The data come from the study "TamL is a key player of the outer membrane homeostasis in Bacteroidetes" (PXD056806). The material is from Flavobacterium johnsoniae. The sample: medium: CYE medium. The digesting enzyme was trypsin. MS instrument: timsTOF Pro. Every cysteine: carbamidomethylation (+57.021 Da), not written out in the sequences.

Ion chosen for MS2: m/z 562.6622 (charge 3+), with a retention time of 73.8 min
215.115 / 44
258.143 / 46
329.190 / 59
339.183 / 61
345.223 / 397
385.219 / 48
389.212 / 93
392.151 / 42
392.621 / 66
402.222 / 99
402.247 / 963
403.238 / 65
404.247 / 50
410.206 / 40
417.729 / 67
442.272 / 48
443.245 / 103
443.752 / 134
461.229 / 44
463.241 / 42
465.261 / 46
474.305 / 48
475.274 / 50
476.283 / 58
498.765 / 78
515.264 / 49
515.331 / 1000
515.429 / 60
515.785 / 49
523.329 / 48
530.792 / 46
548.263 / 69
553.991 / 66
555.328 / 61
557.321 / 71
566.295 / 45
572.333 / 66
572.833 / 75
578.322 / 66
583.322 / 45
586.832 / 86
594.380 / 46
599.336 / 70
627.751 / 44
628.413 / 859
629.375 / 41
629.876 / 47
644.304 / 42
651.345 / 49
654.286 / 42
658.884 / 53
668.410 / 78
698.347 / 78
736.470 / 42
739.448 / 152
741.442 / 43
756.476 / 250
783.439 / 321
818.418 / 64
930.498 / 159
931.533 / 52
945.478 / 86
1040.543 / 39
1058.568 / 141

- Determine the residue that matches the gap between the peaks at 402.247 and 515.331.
  Subtraction gives 113.084, which matches the residue mass of leucine or isoleucine (L/I) (113.084).

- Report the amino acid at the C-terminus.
  R (arginine).

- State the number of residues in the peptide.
  Residues: 16.

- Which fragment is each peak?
  y(3) = 345.223 | y(4) = 402.247 | y(5) = 515.331 | y(6) = 628.413 | y(7) = 756.476 | b(6) = 555.328 | b(7) = 668.410 | b(8) = 783.439 | b(9) = 930.498 | b(10) = 1058.568 | y(2)-17 = 215.115 | y(4)-17 = 385.219 | y(7)-17 = 739.448 | y(10)-18(2+) = 557.321 | b(10)-18 = 1040.543

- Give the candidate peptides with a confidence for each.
  IKQAGGLDFQLLGIGR (99%)